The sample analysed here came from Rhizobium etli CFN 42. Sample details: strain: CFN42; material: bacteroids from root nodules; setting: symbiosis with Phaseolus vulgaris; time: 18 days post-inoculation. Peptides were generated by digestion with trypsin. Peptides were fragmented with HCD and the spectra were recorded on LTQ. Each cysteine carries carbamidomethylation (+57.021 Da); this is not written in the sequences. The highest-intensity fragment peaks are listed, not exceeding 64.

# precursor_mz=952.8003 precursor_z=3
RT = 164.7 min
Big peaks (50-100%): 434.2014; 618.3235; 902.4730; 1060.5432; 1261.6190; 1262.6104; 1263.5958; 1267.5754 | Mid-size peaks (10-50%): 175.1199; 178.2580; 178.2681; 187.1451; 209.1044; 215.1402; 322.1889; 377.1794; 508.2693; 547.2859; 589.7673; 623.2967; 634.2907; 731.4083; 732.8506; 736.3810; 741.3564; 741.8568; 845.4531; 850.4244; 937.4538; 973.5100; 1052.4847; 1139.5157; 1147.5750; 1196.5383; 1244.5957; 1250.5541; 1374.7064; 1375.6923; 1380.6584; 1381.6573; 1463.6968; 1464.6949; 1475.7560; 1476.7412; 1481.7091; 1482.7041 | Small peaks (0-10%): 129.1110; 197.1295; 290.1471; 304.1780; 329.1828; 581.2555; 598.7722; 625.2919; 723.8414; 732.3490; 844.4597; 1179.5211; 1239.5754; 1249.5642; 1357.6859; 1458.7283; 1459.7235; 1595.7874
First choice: HALWDLNSDSGAITLN[Deamidated]SSAGNLAIGSDR - 0.85; alternatively none of these - 0.15
Formula: C120H190N36O45
Calculated mass: 2855.3686 Da
Precursor error: +3.7 ppm
Bonds covered: 26 of 27
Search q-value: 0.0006
From protein: Hypothetical conserved protein (RHE_PA00136, Q2K2M2)
Residues: 39-66
Measured neutral mass: 2855.379 Da
Residues whose order the peaks leave open: H1-A2
Annotation: y1+ at 175.1199 | internal IT-CO at 187.1451 | internal IT-H2O at 197.1295 | b2+ at 209.1044 | internal IT at 215.1402 | y2+ at 290.1471 | b3-H2O+ at 304.1780 | b3+ at 322.1889 | internal SGAI at 329.1828 | y3+ at 377.1794 | y4+ at 434.2014 | b4+ at 508.2693 | y5+ at 547.2859 | b11-H2O++ at 589.7673 | b11++ at 598.7722 | y6+ at 618.3235 | b5+ at 623.2967 | b12-H2O++ at 625.2919 | b12++ at 634.2907 | y7+ at 731.4083 | b14-H2O++ at 732.3490 | b14-NH3++ at 732.8506 | b6+ at 736.3810 | b14++ at 741.3564 | b14++ 13C at 741.8568 | y8+ at 845.4531 | b7+ at 850.4244 | y9+ at 902.4730 | b8+ at 937.4538 | y10+ at 973.5100 | b9+ at 1052.4847 | y11+ at 1060.5432 | b10+ at 1139.5157 | y12+ at 1147.5750 | b11-NH3+ at 1179.5211 | b11+ at 1196.5383 | a12+ at 1239.5754 | y13-H2O+ at 1244.5957 | b12-H2O+ at 1249.5642 | b12-NH3+ at 1250.5541 | y13+ at 1262.6104 | b12+ at 1267.5754 | y14-H2O+ at 1357.6859 | y14+ at 1375.6923 | b13+ at 1380.6584 | b13+ 13C at 1381.6573 | y15-H2O+ at 1458.7283 | y15-H2O+ 13C at 1459.7235 | b14-H2O+ at 1463.6968 | b14-NH3+ at 1464.6949 | y15+ at 1476.7412 | b14+ at 1481.7091 | b14+ 13C at 1482.7041